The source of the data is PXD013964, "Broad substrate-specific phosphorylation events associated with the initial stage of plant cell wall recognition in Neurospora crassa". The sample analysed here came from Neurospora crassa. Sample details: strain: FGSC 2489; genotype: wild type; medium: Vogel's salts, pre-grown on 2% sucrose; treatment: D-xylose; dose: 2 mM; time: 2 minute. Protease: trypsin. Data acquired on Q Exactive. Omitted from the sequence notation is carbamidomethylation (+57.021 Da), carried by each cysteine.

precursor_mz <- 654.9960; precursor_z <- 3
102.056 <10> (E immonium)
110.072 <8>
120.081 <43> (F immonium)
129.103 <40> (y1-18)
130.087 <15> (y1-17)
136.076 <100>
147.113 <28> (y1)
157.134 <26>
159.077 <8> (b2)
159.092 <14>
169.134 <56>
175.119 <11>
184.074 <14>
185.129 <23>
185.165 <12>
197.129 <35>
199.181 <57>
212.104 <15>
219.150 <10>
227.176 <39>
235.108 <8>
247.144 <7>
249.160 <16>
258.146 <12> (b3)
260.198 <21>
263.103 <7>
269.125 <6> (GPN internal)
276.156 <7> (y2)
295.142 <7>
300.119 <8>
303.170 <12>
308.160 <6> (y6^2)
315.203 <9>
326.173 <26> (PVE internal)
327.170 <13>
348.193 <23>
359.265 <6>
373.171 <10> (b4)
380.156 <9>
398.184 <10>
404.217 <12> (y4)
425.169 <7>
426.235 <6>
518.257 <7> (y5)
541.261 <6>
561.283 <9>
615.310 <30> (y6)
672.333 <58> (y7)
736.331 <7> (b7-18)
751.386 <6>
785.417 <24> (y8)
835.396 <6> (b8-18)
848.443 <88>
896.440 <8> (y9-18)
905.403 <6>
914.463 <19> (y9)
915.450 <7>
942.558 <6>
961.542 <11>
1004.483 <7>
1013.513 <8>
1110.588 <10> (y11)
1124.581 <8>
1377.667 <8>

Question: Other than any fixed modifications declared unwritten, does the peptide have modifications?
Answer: No, there is none to report.

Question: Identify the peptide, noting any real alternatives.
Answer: TGVDFFSVPVELGPNGAEK (firm, 99%)

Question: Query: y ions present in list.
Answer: y1, y2, y4, y5, y6, y7, y8, y9 and y11.

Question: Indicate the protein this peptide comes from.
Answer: Malate dehydrogenase (tca-16, U9WGI5), residues 272 to 290.

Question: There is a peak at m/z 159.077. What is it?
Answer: m/z 159.077 is identified as b2, representing the first 2 residues (TG), charge 1+.

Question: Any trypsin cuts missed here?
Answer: Zero.